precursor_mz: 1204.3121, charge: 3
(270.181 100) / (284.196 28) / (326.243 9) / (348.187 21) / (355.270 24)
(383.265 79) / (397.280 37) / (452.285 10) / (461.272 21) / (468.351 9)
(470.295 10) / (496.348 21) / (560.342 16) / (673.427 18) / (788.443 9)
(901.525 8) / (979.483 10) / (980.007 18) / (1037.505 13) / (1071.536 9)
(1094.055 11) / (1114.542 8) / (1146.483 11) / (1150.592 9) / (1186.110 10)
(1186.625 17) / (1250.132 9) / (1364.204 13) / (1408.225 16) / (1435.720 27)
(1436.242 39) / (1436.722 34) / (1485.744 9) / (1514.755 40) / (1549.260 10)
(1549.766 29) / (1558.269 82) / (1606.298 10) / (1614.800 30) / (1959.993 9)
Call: VAVLISGTGSNLQALIDSTREPNSSAQIDIVISNK
Certainty: 99%
Theoretical neutral mass: 3609.9214 Da
Precursor mass error: -1.9 ppm
From protein: Trifunctional purine biosynthetic protein adenosine-3 (GART, P22102)
Residues: 810-844
Taxon: Homo sapiens
Neutral mass: 3609.914 Da
Labelled peaks:
b3 270.18
AVL internal 284.20
VLI internal 326.24
y3 348.19
a4 355.27
b4 383.27
AVLI internal 397.28
y4 461.27
a5 468.35
b5 496.35
y5 560.34
y6 673.43
y7 788.44
y8 901.53
y18^2 980.01
y19^2 1037.51
y20^2 1094.06
y21^2 1150.59
y22^2 1186.11
y23^2 1250.13
y27^2 1435.72
y29^2 1514.76
y30-H2O^2 1549.26
y30-NH3^2 1549.77
y30^2 1558.27
y31-NH3^2 1606.30
y15 1614.80

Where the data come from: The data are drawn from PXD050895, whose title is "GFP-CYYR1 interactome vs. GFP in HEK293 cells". Material from Homo sapiens was analysed. Recorded for this sample: strain: HEK293; material: cell lysate; extract: GFP-Trap affinity pull-down. The peptides result from digestion with trypsin. Instrument: Q Exactive HF-X (fragmentation by HCD).